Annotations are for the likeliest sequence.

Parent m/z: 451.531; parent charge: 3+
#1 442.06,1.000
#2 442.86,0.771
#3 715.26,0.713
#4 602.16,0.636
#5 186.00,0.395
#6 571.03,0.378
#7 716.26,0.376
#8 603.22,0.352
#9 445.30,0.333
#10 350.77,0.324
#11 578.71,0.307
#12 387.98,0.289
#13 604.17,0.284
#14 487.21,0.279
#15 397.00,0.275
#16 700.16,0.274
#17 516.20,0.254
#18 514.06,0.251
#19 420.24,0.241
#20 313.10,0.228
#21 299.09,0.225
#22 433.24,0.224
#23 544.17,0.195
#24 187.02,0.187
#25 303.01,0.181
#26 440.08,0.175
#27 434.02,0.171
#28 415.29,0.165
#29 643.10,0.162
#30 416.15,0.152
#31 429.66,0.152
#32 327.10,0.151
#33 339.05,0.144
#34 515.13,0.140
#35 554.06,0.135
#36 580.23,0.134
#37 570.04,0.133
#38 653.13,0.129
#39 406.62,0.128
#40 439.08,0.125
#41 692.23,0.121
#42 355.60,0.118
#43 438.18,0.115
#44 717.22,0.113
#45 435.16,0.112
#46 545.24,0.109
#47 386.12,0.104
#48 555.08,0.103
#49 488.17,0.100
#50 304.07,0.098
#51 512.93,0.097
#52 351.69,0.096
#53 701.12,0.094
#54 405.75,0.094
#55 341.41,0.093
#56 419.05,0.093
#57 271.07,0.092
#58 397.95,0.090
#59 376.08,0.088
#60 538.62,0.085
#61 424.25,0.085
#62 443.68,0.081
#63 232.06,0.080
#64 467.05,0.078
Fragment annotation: b6++ = 327.10; y6++ = 350.77; b7++ = 355.60; b8++ = 420.24; b4+ = 439.08; prec-H2O+++ = 445.30; y4+ = 514.06; b5+ = 554.06; y5+ = 643.10; b6+ = 653.13; y6+ = 700.16; y6+ iso1 = 701.12
First choice: VDHSDVGEYTCK 99%
PTMs: none
Monoisotopic mass: 1351.5714 Da
Share of listed intensity explained: 17%
Bonds covered: 5 of 11
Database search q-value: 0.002
Measured neutral mass: 1351.571 Da
Residues the ladder does not order: V1-S4, Y9-K12

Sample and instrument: For digestion, trypsin was used. Ions fragmented via CID. The fragment scans are low resolution (about ±0.5 m/z).